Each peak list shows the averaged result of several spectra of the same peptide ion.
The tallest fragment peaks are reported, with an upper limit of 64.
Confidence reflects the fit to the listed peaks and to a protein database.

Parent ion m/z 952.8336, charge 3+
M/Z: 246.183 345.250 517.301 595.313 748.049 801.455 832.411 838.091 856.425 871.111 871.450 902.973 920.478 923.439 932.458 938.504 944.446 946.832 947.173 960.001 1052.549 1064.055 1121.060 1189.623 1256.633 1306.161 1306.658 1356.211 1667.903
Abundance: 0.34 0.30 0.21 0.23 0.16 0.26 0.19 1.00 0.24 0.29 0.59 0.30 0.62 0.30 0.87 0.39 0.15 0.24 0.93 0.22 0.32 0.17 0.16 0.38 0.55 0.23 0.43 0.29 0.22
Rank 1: IAVKREEGGQVSNWLHNHANVGDVVK (0.90)
Calculated monoisotopic mass: 2855.4791 Da; Bond coverage: 9 of 25; Source protein: Flavohemoprotein (hmp, P24232); Protein positions: 219-244; Organism: Escherichia coli
Matched peaks:
ion	m/z
precursor-NH3+++	947.173
y9-H2O	920.478
b23++	1256.633
b24++ 13C	1306.658
y9	938.504
y11	1189.623
y2	246.183
y10	1052.549
y3	345.250
b16++	902.973
y8	801.455
precursor-H2O+++	946.832
y11++	595.313
b24++	1306.161
b15	1667.903
b17++	960.001
y5	517.301
b19++	1064.055
b20++	1121.060

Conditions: Sample origin: Escherichia coli. Fragmentation by HCD.